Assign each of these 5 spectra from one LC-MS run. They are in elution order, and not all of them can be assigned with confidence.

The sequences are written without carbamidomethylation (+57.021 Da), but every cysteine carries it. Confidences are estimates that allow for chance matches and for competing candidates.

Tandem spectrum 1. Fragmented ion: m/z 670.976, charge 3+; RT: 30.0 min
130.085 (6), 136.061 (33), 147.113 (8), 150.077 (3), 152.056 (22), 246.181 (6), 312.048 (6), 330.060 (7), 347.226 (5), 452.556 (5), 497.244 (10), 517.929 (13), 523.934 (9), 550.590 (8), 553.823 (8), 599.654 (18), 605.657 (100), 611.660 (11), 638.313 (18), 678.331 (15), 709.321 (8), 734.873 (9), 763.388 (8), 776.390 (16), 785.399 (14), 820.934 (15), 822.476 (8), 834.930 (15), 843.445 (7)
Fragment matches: y1-NH3+ (130.09), y1+ (147.11), y2+ (246.18), y3+ (347.23), y10++ (553.82), prec-H3PO4+++ (638.31), y8+ (822.48)
Top candidate: AVS(+79.97)REDS(+79.97)QRPGAHLTVK
Confidence: probable
Competing matches: none

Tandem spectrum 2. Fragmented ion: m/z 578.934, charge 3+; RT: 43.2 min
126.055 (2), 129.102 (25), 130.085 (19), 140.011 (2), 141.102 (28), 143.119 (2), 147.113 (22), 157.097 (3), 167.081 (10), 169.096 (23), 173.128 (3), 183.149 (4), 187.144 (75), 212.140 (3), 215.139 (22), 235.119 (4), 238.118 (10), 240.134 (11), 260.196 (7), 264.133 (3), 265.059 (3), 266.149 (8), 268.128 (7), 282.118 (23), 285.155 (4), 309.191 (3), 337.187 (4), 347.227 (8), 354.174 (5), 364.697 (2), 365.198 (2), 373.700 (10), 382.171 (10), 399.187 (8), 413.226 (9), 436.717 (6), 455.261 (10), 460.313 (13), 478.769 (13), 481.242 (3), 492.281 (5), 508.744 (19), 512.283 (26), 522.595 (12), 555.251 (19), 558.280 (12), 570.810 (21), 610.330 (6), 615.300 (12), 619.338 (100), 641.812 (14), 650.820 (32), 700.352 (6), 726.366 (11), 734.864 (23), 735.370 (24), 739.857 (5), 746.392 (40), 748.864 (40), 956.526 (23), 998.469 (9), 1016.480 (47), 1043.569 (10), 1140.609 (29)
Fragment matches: y1-H2O+ (129.10), y1-NH3+ (130.09), a2+ (141.10), y1+ (147.11), b2+ (169.10), b3-H3PO4+ (238.12), y2+ (260.20), int. GSH (282.12), int. VAN (285.16), b4-H3PO4+ (337.19), y3+ (347.23), y7++ (436.72), y4+ (460.31), y9++ (508.74), y15+++ (555.25), y10++ (558.28), y11++ (615.30), y12-H2O++ (641.81), y12++ (650.82), y13++ (700.35), y14-H3PO4++ (734.86), y6+ (735.37), y9-H2O+ (998.47), y9+ (1016.48)
Top candidate: APS(+79.97)VANVGSHCDLSLK
Confidence: secure
Competing matches: none

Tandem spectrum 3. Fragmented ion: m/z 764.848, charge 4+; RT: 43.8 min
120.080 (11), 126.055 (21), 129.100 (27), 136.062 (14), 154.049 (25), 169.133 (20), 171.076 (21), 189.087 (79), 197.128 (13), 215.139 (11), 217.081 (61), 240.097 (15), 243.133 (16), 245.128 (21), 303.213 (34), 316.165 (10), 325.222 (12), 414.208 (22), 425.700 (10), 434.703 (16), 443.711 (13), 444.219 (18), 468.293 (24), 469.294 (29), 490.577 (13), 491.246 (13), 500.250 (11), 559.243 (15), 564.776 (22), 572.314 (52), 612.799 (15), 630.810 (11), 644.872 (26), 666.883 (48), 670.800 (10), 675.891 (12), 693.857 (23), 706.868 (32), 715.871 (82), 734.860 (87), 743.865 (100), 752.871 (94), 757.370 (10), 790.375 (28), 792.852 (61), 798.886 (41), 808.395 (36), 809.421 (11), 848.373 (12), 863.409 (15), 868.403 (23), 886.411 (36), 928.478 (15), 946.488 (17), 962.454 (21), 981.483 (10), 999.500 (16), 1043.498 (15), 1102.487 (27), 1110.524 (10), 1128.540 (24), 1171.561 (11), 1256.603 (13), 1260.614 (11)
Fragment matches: Imm-F (120.08), y1-H2O+ (129.10), a2+ (189.09), b2+ (217.08), y2+ (303.21), int. PFA (316.17), int. PVK (325.22), b8-H2O++ (434.70), b8++ (443.71), y5+ (572.31), y12++ (670.80), y14-H3PO4++ (743.87), y14++ (792.85), y15-NH3++ (848.37), b8-H2O+ (868.40), b8+ (886.41), y9-H3PO4+ (928.48), b10+ (1102.49), y11-H3PO4+ (1171.56)
Top candidate: SEPVKEESSELEQPFAQDTS(+79.97)SVGPDRK
Confidence: uncertain
Competing matches: SEPVKEESSELEQPFAQDTSS(+79.97)VGPDRK - outside chance; SEPVKEESSELEQPFAQDT(+79.97)SSVGPDRK - outside chance

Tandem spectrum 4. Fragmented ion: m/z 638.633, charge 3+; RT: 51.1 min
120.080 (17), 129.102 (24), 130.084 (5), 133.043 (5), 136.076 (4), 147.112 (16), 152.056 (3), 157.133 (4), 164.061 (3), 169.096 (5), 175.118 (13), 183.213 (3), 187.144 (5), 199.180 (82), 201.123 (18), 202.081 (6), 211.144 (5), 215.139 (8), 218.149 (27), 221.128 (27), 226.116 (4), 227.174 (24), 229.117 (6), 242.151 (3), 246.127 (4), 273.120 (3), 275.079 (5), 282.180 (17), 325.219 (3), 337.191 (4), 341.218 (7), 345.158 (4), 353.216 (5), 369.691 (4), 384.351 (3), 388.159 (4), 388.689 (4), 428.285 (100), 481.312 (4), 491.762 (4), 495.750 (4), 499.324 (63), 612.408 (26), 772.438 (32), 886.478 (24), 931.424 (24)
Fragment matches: y1-H2O+ (129.10), y1-NH3+ (130.08), Imm-C(cam) (133.04), y1+ (147.11), int. AP (169.10), a2+ (199.18), y2-NH3+ (201.12), int. SN (202.08), int. PL (211.14), y2+ (218.15), b2+ (227.17), int. SNA (273.12), int. NC (275.08), int. LAP (282.18), int. CLA (345.16), int. APLA (353.22), y4+ (428.29), y5+ (499.32), y6+ (612.41), y7+ (772.44), y8+ (886.48)
Top candidate: IISNAS(+79.97)CTTNCLAPLAK
Confidence: uncertain
Competing matches: IIS(+79.97)NASCTTNCLAPLAK - outside chance; IISNASCT(+79.97)TNCLAPLAK - outside chance

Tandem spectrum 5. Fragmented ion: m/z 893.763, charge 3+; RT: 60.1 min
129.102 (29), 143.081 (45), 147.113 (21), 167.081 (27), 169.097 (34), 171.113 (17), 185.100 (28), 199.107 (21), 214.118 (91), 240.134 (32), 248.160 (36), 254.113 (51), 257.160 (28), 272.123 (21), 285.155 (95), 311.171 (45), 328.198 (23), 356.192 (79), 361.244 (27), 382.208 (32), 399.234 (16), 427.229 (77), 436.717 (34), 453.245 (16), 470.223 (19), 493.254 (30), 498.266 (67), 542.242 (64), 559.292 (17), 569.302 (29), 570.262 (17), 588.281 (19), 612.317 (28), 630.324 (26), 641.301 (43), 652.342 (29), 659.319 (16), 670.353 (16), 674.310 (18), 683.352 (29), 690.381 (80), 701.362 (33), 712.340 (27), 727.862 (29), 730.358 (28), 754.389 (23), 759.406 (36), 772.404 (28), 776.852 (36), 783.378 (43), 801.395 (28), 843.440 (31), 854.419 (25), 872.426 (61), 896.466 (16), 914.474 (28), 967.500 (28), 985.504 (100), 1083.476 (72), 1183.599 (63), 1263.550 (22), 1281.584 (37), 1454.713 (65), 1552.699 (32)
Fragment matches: y1-H2O+ (129.10), b2+ (143.08), y1+ (147.11), int. AP (169.10), int. PT-CO (171.11), int. PT (199.11), b3+ (214.12), int. AAP (240.13), y2+ (248.16), int. PSS-H2O (254.11), a4+ (257.16), int. PSS (272.12), b4+ (285.16), a5+ (328.20), b5+ (356.19), y3+ (361.24), a6+ (399.23), b6+ (427.23), int. PSSPT (470.22), y9-H3PO4++ (493.25), b7+ (498.27), y9++ (542.24), b8+ (569.30), b9-H2O+ (652.34), b9+ (670.35), y6+ (690.38), y14-H3PO4++ (727.86), y7-H3PO4+ (759.41), y14++ (776.85), b10-H2O+ (783.38), b10+ (801.40), b11-H2O+ (854.42), b11+ (872.43), b12-H2O+ (967.50), b12+ (985.50), y9+ (1083.48), y11-H3PO4+ (1183.60), y11+ (1281.58), y14-H3PO4+ (1454.71), y14+ (1552.70)
Top candidate: AAAAAAAATMALAAPSSPTPES(+79.97)PTMLTK
Confidence: secure
Competing matches: none

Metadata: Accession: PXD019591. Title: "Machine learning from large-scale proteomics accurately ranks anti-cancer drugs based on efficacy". The material is from Homo sapiens. Conditions of this sample: material: cancer cell line. The protein sample was treated with trypsin for digestion. Data were collected on Q Exactive Plus.